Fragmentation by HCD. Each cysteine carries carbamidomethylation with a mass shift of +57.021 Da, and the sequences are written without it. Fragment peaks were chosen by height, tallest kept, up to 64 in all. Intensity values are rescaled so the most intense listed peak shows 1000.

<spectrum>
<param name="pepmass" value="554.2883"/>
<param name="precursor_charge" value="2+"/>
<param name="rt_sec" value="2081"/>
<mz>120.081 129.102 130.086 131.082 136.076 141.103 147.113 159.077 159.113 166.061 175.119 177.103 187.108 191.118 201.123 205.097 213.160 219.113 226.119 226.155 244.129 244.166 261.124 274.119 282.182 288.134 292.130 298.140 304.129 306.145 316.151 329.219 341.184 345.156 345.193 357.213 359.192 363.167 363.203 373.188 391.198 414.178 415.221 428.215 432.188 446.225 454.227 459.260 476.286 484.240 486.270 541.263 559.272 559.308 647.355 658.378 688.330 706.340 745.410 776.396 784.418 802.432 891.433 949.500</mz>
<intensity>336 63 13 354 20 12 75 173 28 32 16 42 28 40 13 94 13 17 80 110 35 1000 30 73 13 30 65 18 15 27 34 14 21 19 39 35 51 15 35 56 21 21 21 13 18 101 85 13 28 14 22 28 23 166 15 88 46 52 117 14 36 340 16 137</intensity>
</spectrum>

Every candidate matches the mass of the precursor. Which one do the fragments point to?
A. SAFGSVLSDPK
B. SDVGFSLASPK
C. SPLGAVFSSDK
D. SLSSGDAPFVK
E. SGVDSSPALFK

A: SAFGSVLSDPK. b and y ions that find a matching peak: 12 for A, 3 for B, 1 for C, 3 for D and 2 for E.

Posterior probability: 0.99
Annotated peaks:
F immonium 120.08
y1-H2O 129.10
y1-NH3 130.09
a2 131.08
y1 147.11
b2 159.08
int. SV-CO 159.11
int. FG-CO 177.10
int. SV 187.11
int. AF-CO 191.12
int. LS 201.12
int. FG 205.10
int. VL 213.16
int. AF 219.11
int. GSV-H2O 226.12
y2-H2O 226.16
int. GSV 244.13
y2 244.17
int. FGS-H2O 274.12
b3-H2O 288.13
int. FGS 292.13
int. LSD-H2O 298.14
b3 306.15
int. LSD 316.15
y3-H2O 341.18
b4-H2O 345.16
int. GSVL 357.21
y3 359.19
b4 363.17
int. FGSV 391.20
int. VLSD 415.22
y4-H2O 428.22
b5-H2O 432.19
y4 446.23
y5 559.31
y6 658.38
y7 745.41
y8-H2O 784.42
y8 802.43
y9 949.50